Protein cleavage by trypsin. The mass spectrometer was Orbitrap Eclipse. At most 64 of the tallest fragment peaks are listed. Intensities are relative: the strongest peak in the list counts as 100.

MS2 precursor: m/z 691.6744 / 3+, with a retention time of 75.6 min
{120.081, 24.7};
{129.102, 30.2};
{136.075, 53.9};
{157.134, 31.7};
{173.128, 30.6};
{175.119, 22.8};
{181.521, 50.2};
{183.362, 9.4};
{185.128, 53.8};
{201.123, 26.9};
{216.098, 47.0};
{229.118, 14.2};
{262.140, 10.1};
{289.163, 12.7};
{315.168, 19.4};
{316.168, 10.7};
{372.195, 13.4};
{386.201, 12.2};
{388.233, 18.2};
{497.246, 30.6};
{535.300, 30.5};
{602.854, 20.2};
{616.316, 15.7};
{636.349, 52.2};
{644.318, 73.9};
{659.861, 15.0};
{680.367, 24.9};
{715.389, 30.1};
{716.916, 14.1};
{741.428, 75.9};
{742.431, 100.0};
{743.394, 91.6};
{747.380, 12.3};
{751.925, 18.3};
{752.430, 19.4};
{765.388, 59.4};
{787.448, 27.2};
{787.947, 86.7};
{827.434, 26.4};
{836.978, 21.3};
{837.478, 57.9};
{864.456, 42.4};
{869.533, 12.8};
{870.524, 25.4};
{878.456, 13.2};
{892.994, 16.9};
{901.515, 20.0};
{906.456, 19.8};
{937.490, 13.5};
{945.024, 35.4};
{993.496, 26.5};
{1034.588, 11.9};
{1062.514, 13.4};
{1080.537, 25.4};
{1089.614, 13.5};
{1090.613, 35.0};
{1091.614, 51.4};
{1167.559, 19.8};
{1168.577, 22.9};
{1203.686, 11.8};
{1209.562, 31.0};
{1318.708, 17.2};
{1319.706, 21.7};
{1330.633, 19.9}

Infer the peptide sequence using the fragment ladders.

The precursor, m/z 691.6744 with charge state 3+, has neutral mass 2072.001 Da.

We read the y series from the C-terminus, starting from water plus a proton (19.018):
y1 175.119: +156.101 = R
y2 289.163: +114.044 = N
y3 388.233: +99.070 = V
y4 535.300: +147.067 = F
y5 636.349: +101.049 = T
y6 765.388: +129.039 = E
y7 864.456: +99.068 = V
y9 1080.537: +216.081 = maybe D + T, or E + S; order not shown
y10 1167.559: +87.022 = S
y11 1330.633: +163.074 = Y
From the last y ion up to MH+: 742.38 = an unassigned stretch

b ions read from the N-terminal end; the starting point is a proton (1.007):
b(n) 497.246: +496.239 = an unassigned stretch
b(n) 644.318: +147.072 = F
b(n) 743.394: +99.076 = V
b(n) 906.456: +163.062 = Y
b(n) 993.496: +87.040 = S
b(n) 1209.562: +216.066 = maybe D + T, or E + S; order not shown

Result: [496.239]FVYS[216.066]VETFVNR, incomplete where a mass is shown.

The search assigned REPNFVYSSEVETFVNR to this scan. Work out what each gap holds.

REPN accounts for the 496.239 gap (calc. 496.239).
SE accounts for the 216.066 gap (calc. 216.075).
Calculated mass 2071.996 Da; observed 2072.001 Da.

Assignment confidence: very high
Fragment matches: imm. F at 120.081, imm. Y at 136.075, y1 at 175.119, y2 at 289.163, b6++ at 372.195, y3 at 388.233, b4 at 497.246, y4 at 535.300, y5 at 636.349, b5 at 644.318, a6 at 715.389, b6 at 743.394, y6-H2O at 747.380, y6 at 765.388, y7 at 864.456, a7 at 878.456, b7 at 906.456, b8 at 993.496, b9-H2O at 1062.514, y9 at 1080.537, y10 at 1167.559, b10 at 1209.562, y11 at 1330.633